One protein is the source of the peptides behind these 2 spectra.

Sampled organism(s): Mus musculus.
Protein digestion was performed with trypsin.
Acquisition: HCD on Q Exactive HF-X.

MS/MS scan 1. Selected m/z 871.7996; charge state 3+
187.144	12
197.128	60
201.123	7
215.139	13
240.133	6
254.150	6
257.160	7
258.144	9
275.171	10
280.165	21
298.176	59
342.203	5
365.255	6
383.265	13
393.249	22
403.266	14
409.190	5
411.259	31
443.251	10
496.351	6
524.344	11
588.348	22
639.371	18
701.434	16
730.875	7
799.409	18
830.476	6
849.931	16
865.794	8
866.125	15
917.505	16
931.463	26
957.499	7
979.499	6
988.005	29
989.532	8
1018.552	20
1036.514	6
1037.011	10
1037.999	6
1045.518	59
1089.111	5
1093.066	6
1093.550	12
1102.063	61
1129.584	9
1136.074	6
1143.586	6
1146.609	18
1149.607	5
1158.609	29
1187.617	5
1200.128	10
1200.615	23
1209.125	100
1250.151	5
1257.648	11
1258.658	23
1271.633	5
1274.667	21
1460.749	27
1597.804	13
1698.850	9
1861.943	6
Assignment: PVTLLDIYTHWQQTSELGQKQK [high]
Annotation:
mz,ion
275.171,y2
403.266,y3
588.348,y5
701.434,y6
830.476,y7
917.505,y8
1018.552,y9
1146.609,y10
1274.667,y11
1460.749,y12
730.875,y12(2+)
1597.804,y13
799.409,y13(2+)
1698.850,y14
849.931,y14(2+)
931.463,y15(2+)
988.005,y16(2+)
1045.518,y17(2+)
1102.063,y18(2+)
1158.609,y19(2+)
1209.125,y20(2+)
1258.658,y21(2+)
197.128,b2
298.176,b3
411.259,b4
524.344,b5
639.371,b6
257.160,y2-H2O
258.144,y2-NH3
1129.584,y10-NH3
1257.648,y11-NH3
979.499,y16-NH3(2+)
1036.514,y17-H2O(2+)
1037.011,y17-NH3(2+)
1093.550,y18-NH3(2+)
1149.607,y19-H2O(2+)
1200.128,y20-H2O(2+)
1200.615,y20-NH3(2+)
1250.151,y21-NH3(2+)
280.165,b3-H2O
393.249,b4-H2O
383.265,a4
496.351,a5
865.794,precursor-H2O(3+)
866.125,precursor-NH3(3+)
187.144,TL-CO internal
201.123,VT internal
215.139,TL internal
342.203,LLD internal
443.251,TLLD internal

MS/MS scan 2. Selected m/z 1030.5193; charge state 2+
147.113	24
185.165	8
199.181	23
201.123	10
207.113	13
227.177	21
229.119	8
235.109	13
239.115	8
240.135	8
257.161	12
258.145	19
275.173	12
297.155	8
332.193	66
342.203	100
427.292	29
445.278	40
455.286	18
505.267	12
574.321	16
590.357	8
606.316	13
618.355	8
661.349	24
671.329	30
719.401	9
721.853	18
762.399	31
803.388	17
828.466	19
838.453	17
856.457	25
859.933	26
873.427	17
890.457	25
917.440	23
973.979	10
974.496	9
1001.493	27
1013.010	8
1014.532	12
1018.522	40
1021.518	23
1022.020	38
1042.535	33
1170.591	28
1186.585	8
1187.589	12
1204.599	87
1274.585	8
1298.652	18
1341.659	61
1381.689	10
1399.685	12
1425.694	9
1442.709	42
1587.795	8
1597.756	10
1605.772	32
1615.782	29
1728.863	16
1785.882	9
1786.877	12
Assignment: LLDIYTHWQQTSELGQK [high]
Annotation:
mz,ion
147.113,y1
275.173,y2
332.193,y3
445.278,y4
574.321,y5
661.349,y6
762.399,y7
890.457,y8
1018.522,y9
1204.599,y10
1341.659,y11
671.329,y11(2+)
1442.709,y12
721.853,y12(2+)
1605.772,y13
803.388,y13(2+)
859.933,y14(2+)
917.440,y15(2+)
973.979,y16(2+)
227.177,b2
342.203,b3
455.286,b4
618.355,b5
719.401,b6
856.457,b7
1042.535,b8
1170.591,b9
1298.652,b10
1399.685,b11
1615.782,b13
1728.863,b14
1785.882,b15
257.161,y2-H2O
258.145,y2-NH3
873.427,y8-NH3
1001.493,y9-NH3
1186.585,y10-H2O
1425.694,y12-NH3
838.453,b7-H2O
1381.689,b11-H2O
1597.756,b13-H2O
199.181,a2
427.292,a4
590.357,a5
828.466,a7
1021.518,precursor-H2O(2+)
1022.020,precursor-NH3(2+)
201.123,LD-CO internal
229.119,LD internal
239.115,TH internal
505.267,LDIY internal
1786.877,b15 iso1

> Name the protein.
Treacle protein (Tcof1, O08784).

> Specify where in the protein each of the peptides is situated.
PVTLLDIYTHWQQTSELGQKQK (43-64), LLDIYTHWQQTSELGQK (46-62).

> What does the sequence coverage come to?
22 of the 1320 residues, or 2%.